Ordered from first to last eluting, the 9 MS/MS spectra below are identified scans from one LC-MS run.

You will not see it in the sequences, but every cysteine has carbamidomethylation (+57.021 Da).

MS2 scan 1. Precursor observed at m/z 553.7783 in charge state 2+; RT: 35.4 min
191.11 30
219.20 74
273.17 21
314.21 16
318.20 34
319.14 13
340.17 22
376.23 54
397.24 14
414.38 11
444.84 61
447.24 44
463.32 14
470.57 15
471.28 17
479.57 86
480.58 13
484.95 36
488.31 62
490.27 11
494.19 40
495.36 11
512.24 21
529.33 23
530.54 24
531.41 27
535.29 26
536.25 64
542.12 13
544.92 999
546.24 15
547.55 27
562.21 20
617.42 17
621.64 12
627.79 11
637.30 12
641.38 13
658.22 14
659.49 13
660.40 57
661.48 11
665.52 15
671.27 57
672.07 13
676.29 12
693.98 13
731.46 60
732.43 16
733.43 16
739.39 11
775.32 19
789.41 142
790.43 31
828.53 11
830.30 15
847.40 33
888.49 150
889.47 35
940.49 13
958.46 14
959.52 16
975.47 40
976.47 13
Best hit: FAVEDGGGNKL
Confidence: very high, 99%
Formula: C48H75N13O17
Theoretical neutral mass: 1105.5404 Da
Error: +1.5 ppm
Protein match: FRAS1-related extracellular matrix protein 2 (FREM2, Q5SZK8)
Measured neutral mass: 1105.542 Da
Residues whose order the peaks leave open: F1-A2, G7-N9
Peak assignments: y5+ 488.31, y6++ 273.17, y7+ 660.40, y8+ 789.41, y9+ 888.49, y9++ 444.84, b2+ 219.20, b3+ 318.20, b4+ 447.24, b9+ 847.40, b10+ 975.47, a2+ 191.11, precursor-H2O++ 544.92, y7+ iso1 661.48, y8+ iso1 790.43, y9+ iso1 889.47, b10+ iso1 976.47

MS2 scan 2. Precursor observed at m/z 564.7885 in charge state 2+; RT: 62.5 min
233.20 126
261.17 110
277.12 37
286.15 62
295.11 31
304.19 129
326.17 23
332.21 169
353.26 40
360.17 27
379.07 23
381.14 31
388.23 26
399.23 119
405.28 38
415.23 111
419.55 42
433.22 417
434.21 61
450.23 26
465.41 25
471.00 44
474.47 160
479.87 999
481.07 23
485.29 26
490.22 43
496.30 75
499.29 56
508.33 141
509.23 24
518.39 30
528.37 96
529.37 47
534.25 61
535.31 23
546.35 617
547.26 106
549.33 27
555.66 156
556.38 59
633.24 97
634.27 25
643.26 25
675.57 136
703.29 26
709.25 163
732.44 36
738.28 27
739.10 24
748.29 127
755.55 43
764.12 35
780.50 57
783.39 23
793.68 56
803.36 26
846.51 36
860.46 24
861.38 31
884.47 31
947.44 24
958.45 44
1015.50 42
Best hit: LGPLDVHAGSY
Confidence: very high, 99%
Formula: C51H77N13O16
Theoretical neutral mass: 1127.5611 Da
Error: +1.2 ppm
Protein match: Protocadherin Fat 4 (FAT4, Q6V0I7)
Measured neutral mass: 1127.562 Da
Residues whose order the peaks leave open: none
Peak assignments: y3+ 326.17, y5+ 534.25, y6+ 633.24, y7+ 748.29, y8+ 861.38, y9+ 958.45, y9++ 479.87, y10+ 1015.50, y10++ 508.33, b4+ 381.14, b5+ 496.30, b7+ 732.44, b8+ 803.36, b9+ 860.46, b10+ 947.44, b10++ 474.47, y4-H2O+ 379.07, a4+ 353.26, precursor-H2O++ 555.66, y5+ iso1 535.31, y6+ iso1 634.27

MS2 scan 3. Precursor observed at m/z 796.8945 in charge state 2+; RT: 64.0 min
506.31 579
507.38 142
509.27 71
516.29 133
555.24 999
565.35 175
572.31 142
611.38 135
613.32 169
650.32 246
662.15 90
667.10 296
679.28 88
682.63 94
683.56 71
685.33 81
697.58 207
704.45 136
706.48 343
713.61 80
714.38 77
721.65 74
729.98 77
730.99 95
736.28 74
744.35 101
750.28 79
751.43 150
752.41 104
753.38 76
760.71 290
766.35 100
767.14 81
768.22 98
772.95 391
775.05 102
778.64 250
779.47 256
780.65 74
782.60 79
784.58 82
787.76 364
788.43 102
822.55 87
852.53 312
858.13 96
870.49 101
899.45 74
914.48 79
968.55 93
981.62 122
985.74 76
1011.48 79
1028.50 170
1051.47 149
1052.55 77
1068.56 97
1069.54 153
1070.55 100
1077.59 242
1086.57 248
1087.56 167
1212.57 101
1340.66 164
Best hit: IDSLLNEENPSKAY
Confidence: very high, 99%
Formula: C69H109N17O26
Theoretical neutral mass: 1591.7730 Da
Error: +0.9 ppm
Protein match: Lipoprotein lipase (LPL, P06858)
Measured neutral mass: 1591.774 Da
Residues whose order the peaks leave open: I1-L5, N6-E8, P10-S11
Peak assignments: y5+ 565.35, y6+ 679.28, y9+ 1051.47, b8+ 914.48, b9+ 1028.50, b11+ 1212.57, b12+ 1340.66, b13++ 706.48, b9-NH3+ 1011.48, precursor-H2O++ 787.76, y9+ iso1 1052.55

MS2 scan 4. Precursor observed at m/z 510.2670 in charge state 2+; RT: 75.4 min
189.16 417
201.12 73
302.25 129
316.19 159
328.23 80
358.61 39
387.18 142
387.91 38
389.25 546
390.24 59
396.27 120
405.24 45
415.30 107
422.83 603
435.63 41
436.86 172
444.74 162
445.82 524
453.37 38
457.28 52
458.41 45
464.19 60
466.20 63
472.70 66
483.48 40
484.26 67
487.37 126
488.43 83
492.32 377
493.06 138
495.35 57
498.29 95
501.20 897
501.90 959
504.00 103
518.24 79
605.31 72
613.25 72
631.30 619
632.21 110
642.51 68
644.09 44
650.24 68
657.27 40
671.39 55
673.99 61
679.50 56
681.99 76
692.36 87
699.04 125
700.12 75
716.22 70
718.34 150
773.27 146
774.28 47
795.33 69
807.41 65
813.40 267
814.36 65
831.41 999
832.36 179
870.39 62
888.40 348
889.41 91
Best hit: VLDSSESIGL
Confidence: very high, 99%
Formula: C43H74N10O18
Theoretical neutral mass: 1018.5183 Da
Error: +1.2 ppm
Protein match: Collagen alpha-1(VI) chain (COL6A1, P12109)
Measured neutral mass: 1018.519 Da
Residues whose order the peaks leave open: V1-L2
Peak assignments: y2+ 189.16, y3+ 302.25, y4+ 389.25, y5+ 518.24, y6+ 605.31, y7+ 692.36, y8+ 807.41, b3+ 328.23, b4+ 415.30, b6+ 631.30, b7+ 718.34, b8+ 831.41, b9+ 888.40, b5-H2O+ 484.26, b6-H2O+ 613.25, b8-H2O+ 813.40, b9-H2O+ 870.39, a4+ 387.18, precursor-H2O++ 501.20, y4+ iso1 390.24, b6+ iso1 632.21, b8-H2O+ iso1 814.36, b8+ iso1 832.36, b9+ iso1 889.41

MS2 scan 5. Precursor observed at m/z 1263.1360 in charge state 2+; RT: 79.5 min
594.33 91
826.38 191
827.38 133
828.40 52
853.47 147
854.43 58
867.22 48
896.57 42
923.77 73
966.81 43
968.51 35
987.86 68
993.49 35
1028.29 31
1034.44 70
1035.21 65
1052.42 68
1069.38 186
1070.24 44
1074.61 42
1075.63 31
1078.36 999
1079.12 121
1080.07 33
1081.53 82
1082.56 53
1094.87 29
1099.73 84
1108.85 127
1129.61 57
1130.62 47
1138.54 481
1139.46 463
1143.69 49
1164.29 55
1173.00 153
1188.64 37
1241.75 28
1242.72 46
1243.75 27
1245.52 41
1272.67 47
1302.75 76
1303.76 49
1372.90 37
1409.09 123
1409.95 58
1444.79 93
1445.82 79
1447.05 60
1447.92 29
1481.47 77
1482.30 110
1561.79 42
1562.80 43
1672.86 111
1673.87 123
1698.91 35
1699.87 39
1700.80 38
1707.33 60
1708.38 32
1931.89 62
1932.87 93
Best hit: TGPDPVLVGRLHSDIDSGDGNIKY
Confidence: high, 90%
Formula: C109H173N31O38
Theoretical neutral mass: 2524.2558 Da
Error: +0.7 ppm
Protein match: Cadherin-11 (CDH11, P55287)
Measured neutral mass: 2524.257 Da
Residues whose order the peaks leave open: T1-D4, P5-H12, S13-D14, S17-D19, G20-I22, K23-Y24
Peak assignments: y5+ 594.33, y8+ 853.47, y9+ 968.51, y10+ 1081.53, y20++ 1078.36, b12+ 1242.72, b14+ 1444.79, b16+ 1672.86, b19+ 1931.89, b22++ 1108.85, b22-H2O++ 1099.73, y8+ iso1 854.43, y10+ iso1 1082.56, b12+ iso1 1243.75, b14+ iso1 1445.82, b16+ iso1 1673.87

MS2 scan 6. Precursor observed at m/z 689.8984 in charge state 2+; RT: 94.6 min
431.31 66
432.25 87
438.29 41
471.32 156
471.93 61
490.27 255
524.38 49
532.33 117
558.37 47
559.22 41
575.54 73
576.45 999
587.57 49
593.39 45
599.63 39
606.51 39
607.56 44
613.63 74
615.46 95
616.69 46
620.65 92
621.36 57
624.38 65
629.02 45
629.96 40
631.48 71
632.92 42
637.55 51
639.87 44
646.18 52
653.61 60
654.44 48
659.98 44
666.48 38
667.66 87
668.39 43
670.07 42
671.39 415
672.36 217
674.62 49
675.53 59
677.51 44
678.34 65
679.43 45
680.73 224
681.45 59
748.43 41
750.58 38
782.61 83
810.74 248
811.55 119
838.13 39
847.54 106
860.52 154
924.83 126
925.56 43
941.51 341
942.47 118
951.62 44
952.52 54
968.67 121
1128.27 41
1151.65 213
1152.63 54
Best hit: NLPLPGGVVPRM(+15.99)L
Confidence: very high, 99%
Formula: C62H107N17O16S
Theoretical neutral mass: 1377.7802 Da
Error: +1.5 ppm
Protein match: Galectin-3 (LGALS3, P17931)
Measured neutral mass: 1377.782 Da
Residues whose order the peaks leave open: P3-L4, P5-V8, P10-L13
Peak assignments: y4+ 532.33, y9+ 941.51, y9++ 471.32, y11+ 1151.65, y11++ 576.45, y12++ 632.92, b4+ 438.29, b8+ 748.43, b9+ 847.54, a7+ 621.36, precursor-H2O++ 680.73, y9+ iso1 942.47, y11+ iso1 1152.63

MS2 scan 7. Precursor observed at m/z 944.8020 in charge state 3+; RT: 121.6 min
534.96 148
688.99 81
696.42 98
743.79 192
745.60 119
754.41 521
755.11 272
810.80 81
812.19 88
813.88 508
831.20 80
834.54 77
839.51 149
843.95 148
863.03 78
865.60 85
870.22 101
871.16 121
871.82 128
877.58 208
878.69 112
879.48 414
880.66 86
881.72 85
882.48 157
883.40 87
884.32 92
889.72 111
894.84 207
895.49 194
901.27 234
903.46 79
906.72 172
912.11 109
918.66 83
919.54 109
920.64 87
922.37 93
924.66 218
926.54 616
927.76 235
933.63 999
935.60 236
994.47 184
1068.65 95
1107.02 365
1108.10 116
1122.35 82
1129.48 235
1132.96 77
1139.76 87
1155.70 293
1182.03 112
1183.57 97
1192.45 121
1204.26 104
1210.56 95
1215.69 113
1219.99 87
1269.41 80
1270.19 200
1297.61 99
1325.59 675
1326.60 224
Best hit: (-17.03)-QLGSGEARLVSEDPINDGEWHRVTAL
Confidence: high, 90%
Formula: C122H190N36O42
Theoretical neutral mass: 2831.3838 Da
Error: +0.1 ppm
Protein match: Basement membrane-specific heparan sulfate proteoglycan core protein (HSPG2, P98160)
Measured neutral mass: 2831.384 Da
Residues whose order the peaks leave open: Q1-G5, A7-L9, S11-E12, P14-I15, G18-E19, H21-R22, V23-L26
Peak assignments: y6+ 696.42, y7+ 882.48, y9+ 1068.65, y9++ 534.96, y10+ 1183.57, y11+ 1297.61, y13++ 754.41, y14++ 812.19, y20++ 1139.76, y21++ 1204.26, b9+ 895.49, b10+ 994.47, b12+ 1210.56, b13+ 1325.59, b22++ 1215.69, y7+ iso1 883.40, b13+ iso1 1326.60

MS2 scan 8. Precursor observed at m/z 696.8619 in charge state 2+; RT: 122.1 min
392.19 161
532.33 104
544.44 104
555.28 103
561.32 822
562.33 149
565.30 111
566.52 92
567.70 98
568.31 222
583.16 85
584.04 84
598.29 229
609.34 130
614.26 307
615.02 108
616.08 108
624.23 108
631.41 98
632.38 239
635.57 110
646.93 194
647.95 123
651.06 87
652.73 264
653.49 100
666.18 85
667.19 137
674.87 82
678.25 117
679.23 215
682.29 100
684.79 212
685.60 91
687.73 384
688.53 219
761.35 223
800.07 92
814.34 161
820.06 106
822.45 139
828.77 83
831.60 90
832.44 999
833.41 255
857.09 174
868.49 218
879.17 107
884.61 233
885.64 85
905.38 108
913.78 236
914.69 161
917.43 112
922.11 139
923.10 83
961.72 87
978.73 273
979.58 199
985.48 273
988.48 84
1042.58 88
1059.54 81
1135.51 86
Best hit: AYVAAGDLAPINAF
Confidence: very high, 99%
Formula: C65H97N15O19
Theoretical neutral mass: 1391.7085 Da
Error: +0.5 ppm
Protein match: Ubiquitin-like modifier-activating enzyme 1 (UBA1, P22314)
Measured neutral mass: 1391.709 Da
Residues whose order the peaks leave open: A1-V3, G6-L8, P10-I11, N12-F14
Peak assignments: y5+ 561.32, y6+ 632.38, y9+ 917.43, y10+ 988.48, y11+ 1059.54, b8+ 761.35, b9+ 832.44, b11+ 1042.58, y6-H2O+ 614.26, b9-H2O+ 814.34, precursor-H2O++ 687.73, y5+ iso1 562.33, b9+ iso1 833.41

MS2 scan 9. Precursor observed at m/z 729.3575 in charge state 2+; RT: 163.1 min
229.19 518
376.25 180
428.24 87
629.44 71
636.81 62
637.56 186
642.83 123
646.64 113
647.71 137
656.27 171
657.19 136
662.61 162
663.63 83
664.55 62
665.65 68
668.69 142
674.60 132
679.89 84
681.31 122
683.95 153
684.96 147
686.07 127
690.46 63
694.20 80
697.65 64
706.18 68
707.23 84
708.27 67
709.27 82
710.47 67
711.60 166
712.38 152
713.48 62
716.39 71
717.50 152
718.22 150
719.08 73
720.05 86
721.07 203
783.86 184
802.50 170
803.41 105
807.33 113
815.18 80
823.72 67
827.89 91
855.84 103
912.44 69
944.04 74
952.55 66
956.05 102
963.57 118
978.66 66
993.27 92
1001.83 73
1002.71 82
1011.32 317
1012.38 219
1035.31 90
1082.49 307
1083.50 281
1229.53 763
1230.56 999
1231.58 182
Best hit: (-17.03)-QFGGPGEQQVAFPL
Confidence: high, 90%
Formula: C68H96N16O20
Theoretical neutral mass: 1456.6987 Da
Error: +1.2 ppm
Protein match: Collagen alpha-2(VI) chain (COL6A2, P12110)
Measured neutral mass: 1456.700 Da
Residues whose order the peaks leave open: Q1-E7, P13-L14
Peak assignments: y2+ 229.19, y3+ 376.25, y7+ 802.50, b7+ 656.27, b9+ 912.44, b10+ 1011.32, b11+ 1082.49, b12+ 1229.53, y7+ iso1 803.41, b10+ iso1 1012.38

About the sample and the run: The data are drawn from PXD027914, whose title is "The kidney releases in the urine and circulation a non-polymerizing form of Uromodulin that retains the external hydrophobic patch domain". The biological source of the sample is Homo sapiens. Sample details: method: Orbitrap Fusion Lumos, chymotrypsin digest, CID. The sample was digested using chymotrypsin. Acquired with CID fragmentation. MS2 resolution: low (0.5 m/z tolerance).